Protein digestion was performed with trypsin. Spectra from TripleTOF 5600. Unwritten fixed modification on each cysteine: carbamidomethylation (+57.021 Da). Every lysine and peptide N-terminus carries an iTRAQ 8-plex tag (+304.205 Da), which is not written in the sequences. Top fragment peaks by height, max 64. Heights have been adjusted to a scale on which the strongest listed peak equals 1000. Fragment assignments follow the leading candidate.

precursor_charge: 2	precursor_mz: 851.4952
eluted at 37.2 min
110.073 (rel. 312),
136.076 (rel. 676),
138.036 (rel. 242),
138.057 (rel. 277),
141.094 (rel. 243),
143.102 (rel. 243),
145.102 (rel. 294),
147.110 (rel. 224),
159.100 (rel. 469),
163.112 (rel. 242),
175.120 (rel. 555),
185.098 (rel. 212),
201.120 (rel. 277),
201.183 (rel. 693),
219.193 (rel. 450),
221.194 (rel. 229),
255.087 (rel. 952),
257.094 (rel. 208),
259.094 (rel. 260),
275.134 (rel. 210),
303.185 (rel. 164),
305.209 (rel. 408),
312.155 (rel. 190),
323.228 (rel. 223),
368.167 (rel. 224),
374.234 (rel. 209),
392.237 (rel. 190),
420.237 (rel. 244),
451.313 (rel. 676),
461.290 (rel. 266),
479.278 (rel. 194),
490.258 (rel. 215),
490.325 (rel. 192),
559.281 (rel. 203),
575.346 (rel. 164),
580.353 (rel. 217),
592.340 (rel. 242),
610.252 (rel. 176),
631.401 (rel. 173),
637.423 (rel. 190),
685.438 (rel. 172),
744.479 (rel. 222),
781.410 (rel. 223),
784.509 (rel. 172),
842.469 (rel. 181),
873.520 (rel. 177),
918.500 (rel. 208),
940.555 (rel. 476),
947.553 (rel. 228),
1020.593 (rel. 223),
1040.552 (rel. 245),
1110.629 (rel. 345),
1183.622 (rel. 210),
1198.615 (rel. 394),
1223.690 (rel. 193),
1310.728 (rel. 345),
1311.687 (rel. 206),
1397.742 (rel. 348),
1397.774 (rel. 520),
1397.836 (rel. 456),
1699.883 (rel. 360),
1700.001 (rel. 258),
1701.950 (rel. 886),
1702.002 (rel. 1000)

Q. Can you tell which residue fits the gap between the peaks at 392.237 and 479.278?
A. The difference is 87.041, which corresponds to serine (S), residue mass 87.032.

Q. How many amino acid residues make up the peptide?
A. It contains 12 residues.

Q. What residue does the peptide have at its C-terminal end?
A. Arginine (R).

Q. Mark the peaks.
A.
| m/z | ion |
|---|---|
| 175.120 | y1 |
| 685.438 | y6 |
| 784.509 | y7 |
| 947.553 | y8 |
| 1110.629 | y9 |
| 1223.690 | y10 |
| 1310.728 | y11 |
| 392.237 | b1 |
| 479.278 | b2 |
| 918.500 | b5 |
| 1397.774 | b10-NH3 |
| 136.076 | imm. Y |

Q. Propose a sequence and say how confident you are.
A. SSLYYVNLVAIR - very high

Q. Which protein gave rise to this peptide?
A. Peptidase A1 domain-containing protein (Ahy_B08g090003, A0A444XZC8), residues 286 to 297 (other genes whose proteins hold it: 3).

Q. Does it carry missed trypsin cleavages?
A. None were missed.

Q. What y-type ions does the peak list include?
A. y1, y6, y7, y8, y9, y10 and y11.